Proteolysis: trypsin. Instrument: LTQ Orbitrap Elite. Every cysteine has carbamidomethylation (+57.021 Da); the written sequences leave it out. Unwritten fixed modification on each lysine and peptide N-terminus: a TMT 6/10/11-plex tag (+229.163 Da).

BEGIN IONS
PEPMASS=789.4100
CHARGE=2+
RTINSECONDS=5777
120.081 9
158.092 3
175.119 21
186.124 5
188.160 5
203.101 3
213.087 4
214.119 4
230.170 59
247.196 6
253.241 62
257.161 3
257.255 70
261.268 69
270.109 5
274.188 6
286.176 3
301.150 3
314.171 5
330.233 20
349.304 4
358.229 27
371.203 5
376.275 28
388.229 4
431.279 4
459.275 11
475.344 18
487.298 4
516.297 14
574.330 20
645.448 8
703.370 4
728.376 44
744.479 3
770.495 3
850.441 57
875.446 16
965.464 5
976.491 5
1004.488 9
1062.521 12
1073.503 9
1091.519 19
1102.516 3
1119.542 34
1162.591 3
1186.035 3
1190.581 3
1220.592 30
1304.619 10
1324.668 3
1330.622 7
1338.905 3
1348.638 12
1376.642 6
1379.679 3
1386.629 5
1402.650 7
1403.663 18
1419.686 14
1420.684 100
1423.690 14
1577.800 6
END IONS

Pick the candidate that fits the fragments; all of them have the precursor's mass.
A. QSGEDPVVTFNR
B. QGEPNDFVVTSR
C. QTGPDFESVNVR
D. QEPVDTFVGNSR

C, namely QTGPDFESVNVR. b and y ion matches: 3 for A, 3 for B, 20 for C and 3 for D.

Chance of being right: 99%
Assignments:
| m/z | ion |
|---|---|
| 175.119 | y1 |
| 274.188 | y2 |
| 388.229 | y3 |
| 487.298 | y4 |
| 574.330 | y5 |
| 703.370 | y6 |
| 850.441 | y7 |
| 965.464 | y8 |
| 1062.521 | y9 |
| 1119.542 | y10 |
| 1220.592 | y11 |
| 358.229 | b1 |
| 459.275 | b2 |
| 516.297 | b3 |
| 728.376 | b5 |
| 875.446 | b6 |
| 1004.488 | b7 |
| 1091.519 | b8 |
| 1190.581 | b9 |
| 1304.619 | b10 |
| 158.092 | y1-NH3 |
| 257.161 | y2-NH3 |
| 371.203 | y3-NH3 |
| 1102.516 | y10-NH3 |
| 1073.503 | b8-H2O |
| 330.233 | a1 |
| 431.279 | a2 |
| 976.491 | a7 |
| 1162.591 | a9 |
| 1577.800 | parent |
| 186.124 | int VN-CO |
| 213.087 | int PD |
| 214.119 | int VN |
| 270.109 | int GPD |
| 301.150 | int SVN |
| 120.081 | immonium F |
| 230.170 | whole tag |